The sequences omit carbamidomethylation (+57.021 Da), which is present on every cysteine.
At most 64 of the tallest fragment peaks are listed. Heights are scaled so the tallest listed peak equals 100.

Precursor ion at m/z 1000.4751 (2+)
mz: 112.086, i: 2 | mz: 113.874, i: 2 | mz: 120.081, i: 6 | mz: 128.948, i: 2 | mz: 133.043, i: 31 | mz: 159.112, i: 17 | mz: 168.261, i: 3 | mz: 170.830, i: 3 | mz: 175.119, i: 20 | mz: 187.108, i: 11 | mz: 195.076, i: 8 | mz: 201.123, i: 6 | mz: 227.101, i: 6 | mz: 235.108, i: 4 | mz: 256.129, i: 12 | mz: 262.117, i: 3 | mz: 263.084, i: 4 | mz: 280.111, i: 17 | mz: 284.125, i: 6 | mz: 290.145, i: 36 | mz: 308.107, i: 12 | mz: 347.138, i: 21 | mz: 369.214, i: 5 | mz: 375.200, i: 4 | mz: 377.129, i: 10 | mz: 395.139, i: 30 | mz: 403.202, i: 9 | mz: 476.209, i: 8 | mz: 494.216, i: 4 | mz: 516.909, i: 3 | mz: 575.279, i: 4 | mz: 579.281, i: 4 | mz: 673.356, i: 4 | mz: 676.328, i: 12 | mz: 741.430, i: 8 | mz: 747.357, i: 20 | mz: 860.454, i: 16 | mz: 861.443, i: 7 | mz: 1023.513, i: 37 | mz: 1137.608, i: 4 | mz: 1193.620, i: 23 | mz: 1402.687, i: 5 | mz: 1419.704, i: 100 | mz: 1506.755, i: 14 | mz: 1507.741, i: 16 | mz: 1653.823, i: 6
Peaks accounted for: 175.119: y1 | 290.145: y2 | 476.209: y4 | 575.279: y5 | 676.328: y6 | 747.357: y7 | 860.454: y8 | 1023.513: y9 | 1193.620: y11 | 1419.704: y13 | 1506.755: y14 | 1653.823: y15 | 187.108: b2 | 347.138: b3 | 494.216: b4 | 1402.687: y13-NH3 | 159.112: a2 | 201.123: int. TV | 227.101: int. PE | 235.108: int. FS | 280.111: int. CF-CO | 284.125: int. PEG | 308.107: int. CF | 377.129: int. CFS-H2O | 395.139: int. CFS | 673.356: int. PEGLYL | 112.086: immonium R-NH3 | 120.081: immonium F | 133.043: immonium C(cam)
Proposed peptides:
1. SVCFSPEGLYLATVADDR, 0.99
Theoretical neutral mass: 1998.9357 Da | Precursor mass error: -0.0 ppm | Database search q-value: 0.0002 | Neutral mass: 1998.936 Da | Order taken from the database: S1-V2, P6-E7, G8-L9, A15-D16

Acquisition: The protease here was trypsin. What were the spectra measured on? Orbitrap Fusion Lumos.